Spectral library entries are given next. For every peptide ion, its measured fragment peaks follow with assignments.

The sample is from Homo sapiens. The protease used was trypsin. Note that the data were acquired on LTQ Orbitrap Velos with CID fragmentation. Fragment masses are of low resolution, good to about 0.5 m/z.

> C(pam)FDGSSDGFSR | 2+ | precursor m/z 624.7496
189.2/2
217.1/4
223.1/3
262.2/6 y2+
277.1/2
294.2/25 a2+
295.2/3
305.1/2
322.1/17 b2+
323.2/2
409.2/3 y3+
420.2/1
437.1/21 b3+
438.1/4 b3+ isotope
458.1/1
466.2/17 y4+
467.2/3 y4+ isotope
476.1/2 b4-H2O+
494.1/4 b4+
545.0/1
555.8/2
563.0/5
564.1/3
572.1/2
581.1/16 y5+ or b5+
582.1/3
589.2/2
593.9/1
594.7/1
598.2/3
602.3/2
606.8/17
607.6/2
615.7/48 precursor-H2O++
616.7/4
650.0/2
668.1/26 b6+ or y6+
669.1/6
755.0/13 y7+
756.0/4 y7+ isotope
764.9/2
782.9/6
783.9/2
793.9/2
812.0/42 y8+
813.0/13 y8+ isotope
908.9/7
909.9/4
926.9/100
927.8/33
928.5/2
950.7/2
968.7/2
969.8/1
986.7/3
987.7/1
1055.7/1
1073.7/6
1074.7/3
1083.7/1
1109.6/2
1110.7/1
1127.7/24
1128.6/12
Reliability: confident, 99%

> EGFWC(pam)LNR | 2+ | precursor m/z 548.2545
159.1/3
175.1/5 y1+
187.0/4 b2+
255.2/1
272.2/7 y2-NH3+
288.2/4
289.2/35 y2+
316.2/2 b3-H2O+
334.2/12 b3+
361.2/2
373.1/8
381.7/26 y5++
385.4/6 y3-NH3+
402.3/56 y3+
403.2/2 y3+ isotope
446.6/2
454.3/4
455.3/19 y6++
473.5/2
474.3/25
475.3/1
478.3/3
483.6/2
484.4/2
492.2/4 a4+
502.2/55 b4-H2O+
503.2/2 b4-H2O+ isotope
508.0/1
516.6/3
518.0/2
519.2/3
520.3/8 b4+
521.6/2
525.7/5
527.5/2
530.6/39
531.4/4
536.9/5
539.3/19 precursor-H2O++
558.3/2
559.3/12 y4-NH3+
571.3/12
576.4/100 y4+
577.4/3 y4+ isotope
589.3/1
631.3/3
647.7/1
648.4/5
656.4/2
675.4/1
676.3/19 b5-H2O+
683.2/3
684.3/27
694.3/3 b5+
720.2/1
745.4/2
762.4/35 y5+
763.5/2 y5+ isotope
789.3/5 b6-H2O+
807.3/4 b6+
903.4/3 b7-H2O+
904.4/2
909.5/4 y6+
921.6/2
Reliability: confident, 99%

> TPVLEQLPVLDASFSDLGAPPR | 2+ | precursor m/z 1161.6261
369.2/6 y3+
439.2/2
522.2/4 b5-H2O+
540.3/3 b5+
567.1/3
610.2/6 y6+
650.1/5 b6-H2O+
651.1/3
668.1/7 b6+
669.1/3 b6+ isotope
680.1/3
725.2/2 y7+
736.1/2
737.2/2
753.1/5
754.1/2
763.1/14
764.1/7
781.1/25 b7+
782.1/9 b7+ isotope
783.0/2
812.0/4
813.0/2
959.0/5
960.0/3
977.0/3
978.0/2
1045.9/7
1046.9/4
1089.9/6
1090.9/3
1116.8/12
1117.8/8
1130.1/4
1204.7/4
1205.8/2
1231.7/14
1232.7/9
1233.7/3
1275.9/2
1344.7/11
1345.7/7
1346.6/3
1536.5/3
1540.5/100
1541.5/87
1542.5/38
1543.5/7
1653.4/12
1654.4/12
1655.5/5
1711.3/3
1781.3/5
1782.3/5
1783.4/2
1910.3/2
1911.2/4
1934.2/5
1935.2/6
1936.1/3
1952.1/12
1953.1/11
1954.2/6
1955.1/2
Reliability: confident, 99%